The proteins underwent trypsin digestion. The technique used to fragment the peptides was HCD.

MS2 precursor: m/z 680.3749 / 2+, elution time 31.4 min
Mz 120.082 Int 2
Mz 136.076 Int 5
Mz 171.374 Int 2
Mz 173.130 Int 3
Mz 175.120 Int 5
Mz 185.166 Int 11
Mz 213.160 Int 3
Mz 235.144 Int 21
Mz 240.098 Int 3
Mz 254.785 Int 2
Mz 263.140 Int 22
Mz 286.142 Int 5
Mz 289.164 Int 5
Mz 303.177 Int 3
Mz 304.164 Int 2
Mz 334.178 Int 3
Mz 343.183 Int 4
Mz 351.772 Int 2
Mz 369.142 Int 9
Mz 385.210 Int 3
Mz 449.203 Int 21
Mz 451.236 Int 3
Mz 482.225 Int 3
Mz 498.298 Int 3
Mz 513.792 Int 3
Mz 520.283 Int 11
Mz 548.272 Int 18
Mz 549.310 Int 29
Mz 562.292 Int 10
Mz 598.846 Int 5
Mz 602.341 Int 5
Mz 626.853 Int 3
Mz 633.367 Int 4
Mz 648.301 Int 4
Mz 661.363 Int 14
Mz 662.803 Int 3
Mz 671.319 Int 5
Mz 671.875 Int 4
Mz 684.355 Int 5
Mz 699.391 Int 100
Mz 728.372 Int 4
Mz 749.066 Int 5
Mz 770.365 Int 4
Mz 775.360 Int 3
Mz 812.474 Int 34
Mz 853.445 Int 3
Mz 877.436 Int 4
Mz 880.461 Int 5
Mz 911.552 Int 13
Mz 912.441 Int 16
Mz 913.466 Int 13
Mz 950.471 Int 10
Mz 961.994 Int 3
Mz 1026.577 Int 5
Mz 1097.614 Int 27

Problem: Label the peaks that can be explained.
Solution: 175.120 y_1, 303.177 y_2, 602.341 y_5, 699.391 y_6, 812.474 y_7, 911.552 y_8, 1026.577 y_9, 513.792 y_9(2+), 1097.614 y_10, 549.310 y_10(2+), 598.846 y_11(2+), 263.140 b_2, 334.178 b_3, 449.203 b_4, 548.272 b_5, 661.363 b_6, 520.283 b_10-18(2+), 235.144 a_2, 633.367 a_6, 671.875 p-17(2+), 185.166 internal VL-28, 213.160 internal VL, 286.142 internal VAD, 385.210 internal VADV, 136.076 Y immonium

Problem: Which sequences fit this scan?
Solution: YVADVLPGKNQR [almost certain, 99%]

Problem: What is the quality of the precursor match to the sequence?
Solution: Against the calculated m/z of 680.3726, the error is +3.4 ppm.

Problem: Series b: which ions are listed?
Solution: b2, b3, b4, b5 and b6.

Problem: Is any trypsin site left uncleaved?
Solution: Yes: after K9 (1 in all).